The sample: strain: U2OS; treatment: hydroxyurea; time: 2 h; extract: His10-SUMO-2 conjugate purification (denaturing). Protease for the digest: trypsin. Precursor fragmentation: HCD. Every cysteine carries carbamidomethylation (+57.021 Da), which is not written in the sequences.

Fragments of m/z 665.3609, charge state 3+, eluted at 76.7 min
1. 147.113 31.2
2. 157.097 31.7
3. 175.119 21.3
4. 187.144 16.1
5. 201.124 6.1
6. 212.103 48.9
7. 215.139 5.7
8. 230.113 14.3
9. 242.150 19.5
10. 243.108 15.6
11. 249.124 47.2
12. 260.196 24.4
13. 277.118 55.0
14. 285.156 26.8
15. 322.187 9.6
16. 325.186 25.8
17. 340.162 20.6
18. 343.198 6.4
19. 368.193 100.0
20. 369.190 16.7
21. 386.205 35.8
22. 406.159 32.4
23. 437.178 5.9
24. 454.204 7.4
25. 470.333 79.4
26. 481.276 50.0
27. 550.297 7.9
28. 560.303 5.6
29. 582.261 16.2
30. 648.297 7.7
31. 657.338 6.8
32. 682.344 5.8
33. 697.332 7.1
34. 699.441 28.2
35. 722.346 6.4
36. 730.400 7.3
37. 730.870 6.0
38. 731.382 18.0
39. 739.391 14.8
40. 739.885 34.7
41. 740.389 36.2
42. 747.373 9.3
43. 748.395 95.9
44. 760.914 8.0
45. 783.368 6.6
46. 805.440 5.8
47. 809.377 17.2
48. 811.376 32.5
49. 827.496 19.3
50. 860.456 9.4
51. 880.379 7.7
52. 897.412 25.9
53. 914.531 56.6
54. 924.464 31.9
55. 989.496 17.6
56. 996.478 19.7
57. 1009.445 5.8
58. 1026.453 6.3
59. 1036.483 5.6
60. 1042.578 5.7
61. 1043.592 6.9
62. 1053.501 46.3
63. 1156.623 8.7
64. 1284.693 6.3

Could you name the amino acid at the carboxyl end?
The residue is lysine (K).

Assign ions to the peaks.
y1	147.113
y2	260.196
y3++	187.144
y4	470.333
y6	699.441
y7	827.496
y8	914.531
y9	1042.578
y10	1156.623
y11	1284.693
y13++	748.395
b1	157.097
b2	285.156
b3	386.205
y13-H2O++	739.391
y13-NH3++	739.885
b3-H2O	368.193
b4-H2O	481.276
int PN	212.103
int TL	215.139
int QT	230.113
int NQ	243.108
int LPN	325.186
int PNQ	340.162
int QTL	343.198
int PNQN	454.204
int PNQNQ	582.261
y13-NH3++ isotope	740.389

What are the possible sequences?
[+43.0058]-IQTLPNQNQSQTQPLLK
Match probability: 99%
Lower-ranked matches: none found

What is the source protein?
Cell division cycle and apoptosis regulator protein 1 (CCAR1, Q8IX12), residues 205 to 221.

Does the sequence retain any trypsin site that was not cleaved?
Missed sites: 0.

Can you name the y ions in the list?
y1, y2, y3, y4, y6, y7, y8, y9, y10, y11 and y13.

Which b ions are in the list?
b1, b2 and b3.